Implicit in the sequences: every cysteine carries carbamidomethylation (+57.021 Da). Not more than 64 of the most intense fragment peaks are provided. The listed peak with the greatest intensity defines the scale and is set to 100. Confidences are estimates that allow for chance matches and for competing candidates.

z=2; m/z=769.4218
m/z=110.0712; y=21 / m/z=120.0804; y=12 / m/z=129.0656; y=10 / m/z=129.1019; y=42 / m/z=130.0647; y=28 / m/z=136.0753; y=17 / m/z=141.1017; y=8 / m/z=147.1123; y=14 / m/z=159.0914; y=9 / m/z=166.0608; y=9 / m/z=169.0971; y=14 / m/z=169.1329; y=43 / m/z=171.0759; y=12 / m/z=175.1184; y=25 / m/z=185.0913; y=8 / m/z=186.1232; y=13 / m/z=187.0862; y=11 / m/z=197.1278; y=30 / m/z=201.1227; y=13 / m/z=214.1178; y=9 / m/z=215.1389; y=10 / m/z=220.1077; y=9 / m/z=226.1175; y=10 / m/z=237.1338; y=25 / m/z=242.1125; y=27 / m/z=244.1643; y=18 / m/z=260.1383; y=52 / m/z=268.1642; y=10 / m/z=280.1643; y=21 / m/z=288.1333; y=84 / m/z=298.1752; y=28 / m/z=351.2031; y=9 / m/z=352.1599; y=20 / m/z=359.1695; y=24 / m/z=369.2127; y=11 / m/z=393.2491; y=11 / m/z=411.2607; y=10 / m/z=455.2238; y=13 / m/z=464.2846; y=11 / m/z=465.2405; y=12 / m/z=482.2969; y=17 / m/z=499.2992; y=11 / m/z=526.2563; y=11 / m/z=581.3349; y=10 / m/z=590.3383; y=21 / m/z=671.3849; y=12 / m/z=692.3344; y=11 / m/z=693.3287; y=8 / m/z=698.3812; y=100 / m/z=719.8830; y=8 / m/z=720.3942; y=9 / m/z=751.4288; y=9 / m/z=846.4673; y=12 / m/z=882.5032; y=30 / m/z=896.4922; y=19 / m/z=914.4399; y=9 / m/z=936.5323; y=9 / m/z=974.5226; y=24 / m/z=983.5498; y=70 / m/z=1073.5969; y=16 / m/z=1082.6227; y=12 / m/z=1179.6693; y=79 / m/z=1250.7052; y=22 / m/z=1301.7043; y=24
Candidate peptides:
1. TWAPVTIAPTAGQPK (confidence 99%)
PTMs: none | Elemental formula: C71H112N18O20 | Calculated monoisotopic mass: 1536.8300 Da | Share of listed intensity explained: 64% | Backbone bonds with an ion: 8 of 14 | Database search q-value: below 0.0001 | Order not shown by the fragments: T1-W2, I7-A8, P9-Q13
Peaks accounted for:
- 147.1123: y(1)
- 244.1643: y(2)
- 698.3812: y(7)
- 882.5032: y(9)
- 983.5498: y(10)
- 1082.6227: y(11)
- 1179.6693: y(12)
- 590.3383: y(12)++
- 1250.7052: y(13)
- 288.1333: b(2)
- 359.1695: b(3)
- 129.1019: y(1)-H2O
- 581.3349: y(12)-H2O++
- 260.1383: a(2)
- 129.0656: int(AG)
- 141.1017: int(AP-CO)
- 169.0971: int(AP)
- 169.1329: int(PV-CO)
- 197.1278: int(PV)
- 201.1227: int(VT)
- 215.1389: int(TI)
- 226.1175: int(QP)
- 268.1642: int(APV)
- 280.1643: int(PVT-H2O)
- 298.1752: int(PVT)
- 369.2127: int(APVT)
- 411.2607: int(PVTI)
- 455.2238: int(PTAGQ)
- 482.2969: int(PVTIA)
- 159.0914: immonium W
Likely interfering peptide: VHDLVQSTLEQIR (2+, m/z 769.42): y(1) 175.1184, b(2) 237.1338, b(3) 352.1599, b(4) 465.2405, y(7) 846.4673, y(8) 974.5226, y(9) 1073.5969, y(11) 1301.7043

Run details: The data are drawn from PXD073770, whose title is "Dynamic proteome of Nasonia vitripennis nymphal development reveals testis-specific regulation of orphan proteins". Species: Nasonia vitripennis. Proteins were cut into peptides with trypsin. Source instrument: Q Exactive HF.